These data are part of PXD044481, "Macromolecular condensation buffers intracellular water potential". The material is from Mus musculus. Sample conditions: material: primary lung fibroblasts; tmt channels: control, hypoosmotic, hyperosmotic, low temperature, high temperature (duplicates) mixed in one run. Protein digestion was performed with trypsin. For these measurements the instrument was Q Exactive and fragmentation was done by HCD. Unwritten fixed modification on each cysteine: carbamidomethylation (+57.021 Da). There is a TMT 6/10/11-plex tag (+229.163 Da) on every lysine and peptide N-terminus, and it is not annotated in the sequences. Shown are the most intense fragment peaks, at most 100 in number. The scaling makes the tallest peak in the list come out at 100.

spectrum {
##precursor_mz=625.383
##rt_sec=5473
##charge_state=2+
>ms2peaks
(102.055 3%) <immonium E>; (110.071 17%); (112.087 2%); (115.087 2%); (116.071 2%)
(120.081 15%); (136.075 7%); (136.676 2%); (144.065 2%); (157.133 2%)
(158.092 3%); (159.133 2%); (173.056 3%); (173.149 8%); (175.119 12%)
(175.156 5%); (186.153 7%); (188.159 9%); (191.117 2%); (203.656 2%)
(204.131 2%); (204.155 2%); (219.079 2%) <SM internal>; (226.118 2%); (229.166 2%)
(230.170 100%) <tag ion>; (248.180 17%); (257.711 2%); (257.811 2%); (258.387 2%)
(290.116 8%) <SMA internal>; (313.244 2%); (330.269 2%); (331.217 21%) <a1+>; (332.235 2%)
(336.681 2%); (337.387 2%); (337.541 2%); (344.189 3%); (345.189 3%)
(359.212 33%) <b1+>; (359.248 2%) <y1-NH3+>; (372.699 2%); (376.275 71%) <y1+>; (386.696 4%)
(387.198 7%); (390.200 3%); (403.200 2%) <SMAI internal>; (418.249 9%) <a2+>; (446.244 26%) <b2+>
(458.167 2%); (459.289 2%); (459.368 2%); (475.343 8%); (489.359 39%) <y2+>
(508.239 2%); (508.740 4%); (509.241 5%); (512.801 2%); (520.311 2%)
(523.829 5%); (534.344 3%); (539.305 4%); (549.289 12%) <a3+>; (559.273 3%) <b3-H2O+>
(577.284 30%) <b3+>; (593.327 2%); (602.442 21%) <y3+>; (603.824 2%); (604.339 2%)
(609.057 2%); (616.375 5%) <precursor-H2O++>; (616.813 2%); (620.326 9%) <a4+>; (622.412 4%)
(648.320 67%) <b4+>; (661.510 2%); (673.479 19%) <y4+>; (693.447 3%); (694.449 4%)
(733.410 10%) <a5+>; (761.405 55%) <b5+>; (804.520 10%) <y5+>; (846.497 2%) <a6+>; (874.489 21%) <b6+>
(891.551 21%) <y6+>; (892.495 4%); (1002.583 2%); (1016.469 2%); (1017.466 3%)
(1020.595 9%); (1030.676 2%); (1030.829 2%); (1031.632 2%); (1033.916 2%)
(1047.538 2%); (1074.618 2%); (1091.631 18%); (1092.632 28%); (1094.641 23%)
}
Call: ESMAIIK
Confidence in the match: 99%
Modified residues: only the fixed ones; Chemical formula: C50[13C]8H102N10[15N]2O15S; Calculated mass: 1248.7517 Da; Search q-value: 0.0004; Protein: Ras-related GTP-binding protein C (Rragc, Q99K70); Protein positions: 312-318; Taxon: Mus musculus; Measured neutral mass: 1248.751 Da; Order not shown by the fragments: none